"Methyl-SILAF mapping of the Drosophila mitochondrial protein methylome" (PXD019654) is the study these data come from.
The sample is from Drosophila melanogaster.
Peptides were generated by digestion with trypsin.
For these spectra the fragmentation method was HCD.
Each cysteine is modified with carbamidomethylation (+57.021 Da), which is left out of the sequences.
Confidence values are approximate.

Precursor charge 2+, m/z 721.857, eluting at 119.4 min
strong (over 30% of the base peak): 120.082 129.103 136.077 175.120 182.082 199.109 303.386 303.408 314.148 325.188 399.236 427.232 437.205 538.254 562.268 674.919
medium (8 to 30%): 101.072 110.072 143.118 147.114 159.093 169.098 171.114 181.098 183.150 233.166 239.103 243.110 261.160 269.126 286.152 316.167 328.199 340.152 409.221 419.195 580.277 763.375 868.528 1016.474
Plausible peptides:
1) AGGAGIPAFYTPTGY | 0.99
Mods: none
Calculated mass: 1441.6878 Da
Backbone bonds with an ion: 7 of 14
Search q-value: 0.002
Observed mass: 1441.699 Da
Explained peaks: 182.082: y1, 239.103: y2, 340.152: y3, 437.205: y4, 538.254: y5, 1016.474: y9, 314.148: b5, 427.232: b6, 419.195: y4-H2O, 409.221: b6-H2O, 101.072: a2, 286.152: a5, 399.236: a6, 243.110: GGAG internal, 316.167: PAF internal, 580.277: PAFYT internal, 120.082: imm F, 136.077: imm Y